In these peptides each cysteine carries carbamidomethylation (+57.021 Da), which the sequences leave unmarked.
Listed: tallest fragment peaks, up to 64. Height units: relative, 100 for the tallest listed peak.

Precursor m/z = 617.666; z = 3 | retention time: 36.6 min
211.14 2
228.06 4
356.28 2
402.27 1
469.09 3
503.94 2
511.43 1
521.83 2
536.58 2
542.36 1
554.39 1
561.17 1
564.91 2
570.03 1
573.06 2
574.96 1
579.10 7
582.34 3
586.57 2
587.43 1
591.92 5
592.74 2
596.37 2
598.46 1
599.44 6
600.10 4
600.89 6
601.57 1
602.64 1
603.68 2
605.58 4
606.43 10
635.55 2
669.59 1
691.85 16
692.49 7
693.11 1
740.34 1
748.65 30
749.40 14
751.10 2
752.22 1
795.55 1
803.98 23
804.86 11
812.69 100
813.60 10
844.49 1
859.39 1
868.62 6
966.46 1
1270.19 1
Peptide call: VQQLISDFFGGKELNR
Estimated probability: 90%
Elemental formula: C83H131N23O25
Calculated mass: 1849.9686 Da
Intensity explained: 51%
Bonds covered: 5 of 15
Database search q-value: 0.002
From protein: Glucose-regulated protein 78, putative (Tb11.02.5450, Q384Q5)
Residues: 373-388
Species: Trypanosoma brucei
Assignments: b2+ (228.06), b4+ (469.09), b5+ (582.34), y10++ (591.92), y11++ (635.55), y12++ (691.85), y13++ (748.65), y14++ (812.69)

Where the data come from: The sample is from Trypanosoma brucei. The study examines whether the Trypanosoma brucei zinc-finger protein UMSBP2 acts as a chromatin remodeler. Proteins binding UMSBP2 were captured from cell lysate on an affinity column carrying UMSBP2, eluted with high salt, separated by SDS-PAGE, and gel bands were identified by LC-MS/MS. The sample: material: cell lysate; treatment: affinity pull-down with TbUMSBP2 bait; extract: high-salt eluate, SDS-PAGE gel band, tryptic digest. Enzymatic digestion was performed using trypsin. For these measurements the instrument was LTQ Orbitrap and fragmentation was done by CID. Fragment tolerance: 0.5 m/z.